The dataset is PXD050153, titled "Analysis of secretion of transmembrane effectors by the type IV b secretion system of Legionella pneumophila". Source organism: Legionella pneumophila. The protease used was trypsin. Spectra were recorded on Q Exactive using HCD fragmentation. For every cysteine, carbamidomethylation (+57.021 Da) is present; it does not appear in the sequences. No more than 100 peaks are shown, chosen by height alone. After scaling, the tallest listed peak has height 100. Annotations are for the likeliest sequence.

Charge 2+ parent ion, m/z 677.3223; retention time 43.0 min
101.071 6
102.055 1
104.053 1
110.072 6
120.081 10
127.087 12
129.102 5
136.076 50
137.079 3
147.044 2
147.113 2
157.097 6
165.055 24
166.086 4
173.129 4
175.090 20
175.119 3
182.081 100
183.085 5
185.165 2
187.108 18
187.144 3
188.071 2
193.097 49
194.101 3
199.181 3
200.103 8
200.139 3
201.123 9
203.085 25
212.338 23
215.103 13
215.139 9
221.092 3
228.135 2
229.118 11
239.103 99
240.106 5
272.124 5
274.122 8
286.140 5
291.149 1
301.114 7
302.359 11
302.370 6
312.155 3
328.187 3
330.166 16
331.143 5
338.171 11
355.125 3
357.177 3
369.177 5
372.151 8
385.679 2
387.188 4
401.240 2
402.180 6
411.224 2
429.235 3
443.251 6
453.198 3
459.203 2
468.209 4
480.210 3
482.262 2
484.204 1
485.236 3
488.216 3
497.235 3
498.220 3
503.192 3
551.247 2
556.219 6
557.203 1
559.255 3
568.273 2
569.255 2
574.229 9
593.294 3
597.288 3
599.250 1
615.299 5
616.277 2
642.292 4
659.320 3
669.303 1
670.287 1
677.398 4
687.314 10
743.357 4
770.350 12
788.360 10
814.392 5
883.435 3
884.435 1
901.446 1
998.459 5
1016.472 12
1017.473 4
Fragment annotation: 136.076 = imm. Y | 1016.472 = b8 | 101.071 = imm. Q | 998.459 = b8-18 | 1017.473 = b8 13C | 498.220 = y3 | 597.288 = y4 | 497.235 = b4-18 | 175.119 = y1 | 137.079 = imm. Y 13C | 102.055 = imm. E | 104.053 = imm. M
Likeliest peptide: [+42.0106]-MVELNQVCYR
Posterior probability: 0.75
Could also be: none of these 0.25
Observed mass: 1352.630 Da